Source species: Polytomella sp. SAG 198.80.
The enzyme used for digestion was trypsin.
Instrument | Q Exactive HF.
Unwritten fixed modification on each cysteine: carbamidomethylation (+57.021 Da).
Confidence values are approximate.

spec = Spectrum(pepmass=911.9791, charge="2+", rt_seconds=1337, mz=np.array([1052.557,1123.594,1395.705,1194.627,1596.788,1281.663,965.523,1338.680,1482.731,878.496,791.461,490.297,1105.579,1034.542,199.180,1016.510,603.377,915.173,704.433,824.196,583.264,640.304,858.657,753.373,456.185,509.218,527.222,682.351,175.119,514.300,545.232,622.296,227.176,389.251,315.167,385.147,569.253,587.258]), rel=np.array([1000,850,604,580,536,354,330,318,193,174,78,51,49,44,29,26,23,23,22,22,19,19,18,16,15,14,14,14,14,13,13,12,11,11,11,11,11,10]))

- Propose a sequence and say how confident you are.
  {"LLGGSGGSAASSSSTITTLR": 0.99}

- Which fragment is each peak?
  y10 at 1052.557, y11 at 1123.594, y15 at 1395.705, y12 at 1194.627, y18 at 1596.788, y13 at 1281.663, y9 at 965.523, y14 at 1338.680, y16 at 1482.731, y8 at 878.496, y7 at 791.461, y4 at 490.297, y11-H2O at 1105.579, y10-H2O at 1034.542, a2 at 199.180, y5 at 603.377, y6 at 704.433, b9-H2O at 682.351, y1 at 175.119, b2 at 227.176, y3 at 389.251, internal LGGS at 315.167

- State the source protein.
  P-type Ca(2+) transporter (PPAR00522_LOCUS7380, A0A7S0UWQ2, Polytomella parva), residues 566 to 585.

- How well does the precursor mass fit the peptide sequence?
  The m/z calculates to 911.9789, so the error is +0.2 ppm.

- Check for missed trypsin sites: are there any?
  No, none.